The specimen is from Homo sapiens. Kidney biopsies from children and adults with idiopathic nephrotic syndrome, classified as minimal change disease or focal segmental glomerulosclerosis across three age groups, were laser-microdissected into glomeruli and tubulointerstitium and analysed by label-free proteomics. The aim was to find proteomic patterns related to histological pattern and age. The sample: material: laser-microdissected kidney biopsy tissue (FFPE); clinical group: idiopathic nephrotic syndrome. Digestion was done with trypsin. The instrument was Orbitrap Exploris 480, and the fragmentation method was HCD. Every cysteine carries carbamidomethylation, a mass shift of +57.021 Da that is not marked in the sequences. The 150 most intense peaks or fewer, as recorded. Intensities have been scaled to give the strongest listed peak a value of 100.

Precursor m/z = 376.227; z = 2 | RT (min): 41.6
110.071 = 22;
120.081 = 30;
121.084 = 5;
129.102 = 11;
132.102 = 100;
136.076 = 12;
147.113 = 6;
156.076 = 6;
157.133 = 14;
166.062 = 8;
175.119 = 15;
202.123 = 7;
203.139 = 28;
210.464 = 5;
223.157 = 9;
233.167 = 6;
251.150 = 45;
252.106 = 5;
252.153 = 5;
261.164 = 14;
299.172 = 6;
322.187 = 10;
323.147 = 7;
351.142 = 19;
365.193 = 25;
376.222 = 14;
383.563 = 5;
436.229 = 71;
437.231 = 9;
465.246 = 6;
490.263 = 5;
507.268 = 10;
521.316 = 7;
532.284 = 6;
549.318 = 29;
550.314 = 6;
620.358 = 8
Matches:
#1 LHNALAL [95%]
Chemical formula: C34H58N10O9
Explained intensity: 64%
Backbone bonds with an ion: 5 of 6
Protein match: Peroxisomal bifunctional enzyme (EHHADH, Q08426)
Position in protein: 7-13
Taxon: Homo sapiens
Precursor neutral mass: 750.439 Da
Specificity: one end was not made by the enzyme
Residues whose order the peaks leave open: L1-H2
Ions assigned: 132.102 = y1, 436.229 = b4, 251.150 = b2, 549.318 = b5, 203.139 = y2, 365.193 = b3, 110.071 = immonium H, 223.157 = a2, 437.231 = b4 M+1, 620.358 = b6, 521.316 = a5, 323.147 = internal HNA, 532.284 = b5-NH3, 299.172 = internal NAL, 252.153 = b2 M+1, 252.106 = internal HN